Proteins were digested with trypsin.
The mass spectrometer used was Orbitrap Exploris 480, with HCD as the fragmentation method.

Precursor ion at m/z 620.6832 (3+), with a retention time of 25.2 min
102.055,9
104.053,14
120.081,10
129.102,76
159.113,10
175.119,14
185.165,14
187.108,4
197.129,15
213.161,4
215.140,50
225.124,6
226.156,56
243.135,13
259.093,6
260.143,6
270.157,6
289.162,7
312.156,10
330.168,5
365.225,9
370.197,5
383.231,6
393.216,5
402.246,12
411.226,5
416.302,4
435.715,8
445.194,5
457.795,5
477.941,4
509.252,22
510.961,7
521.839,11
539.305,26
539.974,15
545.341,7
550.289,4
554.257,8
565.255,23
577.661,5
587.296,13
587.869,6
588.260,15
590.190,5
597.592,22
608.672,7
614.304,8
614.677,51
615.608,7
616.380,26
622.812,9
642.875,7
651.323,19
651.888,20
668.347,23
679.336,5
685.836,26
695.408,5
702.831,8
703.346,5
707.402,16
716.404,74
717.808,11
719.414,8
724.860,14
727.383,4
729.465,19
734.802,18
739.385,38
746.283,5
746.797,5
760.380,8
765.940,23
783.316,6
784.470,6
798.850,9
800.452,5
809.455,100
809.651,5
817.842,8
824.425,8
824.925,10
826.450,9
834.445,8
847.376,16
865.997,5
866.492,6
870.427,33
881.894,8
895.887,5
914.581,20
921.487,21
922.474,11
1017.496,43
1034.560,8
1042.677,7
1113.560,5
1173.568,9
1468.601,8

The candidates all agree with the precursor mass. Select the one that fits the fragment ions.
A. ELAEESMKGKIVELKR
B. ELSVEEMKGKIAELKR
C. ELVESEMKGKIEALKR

(B)
b and y ions with a match: 6 for A, 16 for B and 13 for C.

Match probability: 99%
Peak labels:
- a1, 102.055
- imm. M, 104.053
- y1, 175.119
- a2, 215.140
- b2-H2O, 225.124
- b2, 243.135
- b3-H2O, 312.156
- b3, 330.168
- b4-H2O, 411.226
- y3, 416.302
- internal SVEE, 445.194
- y8++, 457.795
- y13+++, 510.961
- y9++, 521.839
- y14+++, 539.974
- y4, 545.341
- parent-H2O+++, 614.677
- y5, 616.380
- y11-H2O++, 642.875
- y11++, 651.888
- y12-H2O++, 707.402
- y12++, 716.404
- y6, 729.465
- y13++, 765.940
- y14-H2O++, 800.452
- y14++, 809.455
- y15++, 865.997
- y15++ isotope, 866.492
- y8, 914.581
- y9, 1042.677
- b10-H2O, 1113.560